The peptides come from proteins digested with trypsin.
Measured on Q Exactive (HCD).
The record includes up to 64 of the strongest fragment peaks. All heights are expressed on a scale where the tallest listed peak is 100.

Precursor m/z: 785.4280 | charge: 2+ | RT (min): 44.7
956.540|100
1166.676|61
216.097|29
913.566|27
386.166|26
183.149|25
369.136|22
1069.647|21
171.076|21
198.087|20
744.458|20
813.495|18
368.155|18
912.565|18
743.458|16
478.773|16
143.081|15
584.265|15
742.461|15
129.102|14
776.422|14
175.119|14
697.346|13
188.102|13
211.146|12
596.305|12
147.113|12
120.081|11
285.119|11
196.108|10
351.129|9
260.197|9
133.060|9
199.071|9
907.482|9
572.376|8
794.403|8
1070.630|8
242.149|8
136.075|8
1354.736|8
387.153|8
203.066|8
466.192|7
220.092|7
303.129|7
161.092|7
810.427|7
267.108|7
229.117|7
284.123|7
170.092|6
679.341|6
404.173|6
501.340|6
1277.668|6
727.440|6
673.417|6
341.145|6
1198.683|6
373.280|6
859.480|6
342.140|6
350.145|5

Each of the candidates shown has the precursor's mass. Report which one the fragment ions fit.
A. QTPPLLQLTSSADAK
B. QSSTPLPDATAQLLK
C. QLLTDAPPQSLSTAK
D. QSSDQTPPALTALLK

Candidate B: QSSTPLPDATAQLLK.

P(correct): 0.99
What each peak is: 147.11 [y1+], 260.20 [y2+], 373.28 [y3+], 501.34 [y4+], 572.38 [y5+], 673.42 [y6+], 744.46 [y7+], 859.48 [y8+], 956.54 [y9+], 478.77 [y9++], 1166.68 [y11+], 216.10 [b2+], 303.13 [b3+], 404.17 [b4+], 129.10 [y1-H2O+], 727.44 [y7-NH3+], 198.09 [b2-H2O+], 199.07 [b2-NH3+], 285.12 [b3-H2O+], 386.17 [b4-H2O+], 387.15 [b4-NH3+], 596.31 [b6-H2O+], 188.10 [a2+], 776.42 [prec-H2O++], 183.15 [internal-PL-CO], 211.15 [internal-PL], 242.15 [internal-QL], 284.12 [internal-PDA], 584.27 [internal-PDATAQ]